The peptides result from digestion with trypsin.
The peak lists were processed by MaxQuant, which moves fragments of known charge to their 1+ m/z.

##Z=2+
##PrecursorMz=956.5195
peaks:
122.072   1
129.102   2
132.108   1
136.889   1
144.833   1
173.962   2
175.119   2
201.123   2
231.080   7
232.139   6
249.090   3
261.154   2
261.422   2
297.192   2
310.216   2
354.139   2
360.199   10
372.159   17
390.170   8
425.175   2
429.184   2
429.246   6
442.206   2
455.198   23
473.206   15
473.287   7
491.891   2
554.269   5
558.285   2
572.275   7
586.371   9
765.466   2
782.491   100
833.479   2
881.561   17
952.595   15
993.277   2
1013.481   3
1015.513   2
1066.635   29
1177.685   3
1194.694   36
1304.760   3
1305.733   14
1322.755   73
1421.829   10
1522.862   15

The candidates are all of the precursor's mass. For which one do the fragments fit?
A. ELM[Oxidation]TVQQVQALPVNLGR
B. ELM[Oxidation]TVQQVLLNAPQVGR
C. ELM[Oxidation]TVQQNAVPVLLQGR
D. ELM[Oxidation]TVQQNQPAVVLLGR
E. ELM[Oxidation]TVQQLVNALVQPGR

Answer: C, ELM[Oxidation]TVQQNAVPVLLQGR. A count of matched b and y ions gives 8 for A, 8 for B, 14 for C, 9 for D and 8 for E.

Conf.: 99%
Identified fragments: 175.119 [y1] | 201.123 [internal-TV] | 231.080 [internal-M[Oxidation]T-H2O] | 232.139 [y2] | 249.090 [internal-M[Oxidation]T] | 310.216 [internal-PVL] | 360.199 [y3] | 372.159 [b3-H2O] | 390.170 [b3] | 442.206 [internal-QQNA] | 473.206 [b4-H2O] | 473.287 [y4] | 572.275 [b5-H2O] | 586.371 [y5] | 765.466 [y7-NH3] | 782.491 [y7] | 881.561 [y8] | 952.595 [y9] | 1013.481 [b9-H2O] | 1066.635 [y10] | 1177.685 [y11-NH3] | 1194.694 [y11] | 1305.733 [y12-NH3] | 1322.755 [y12] | 1421.829 [y13] | 1522.862 [y14]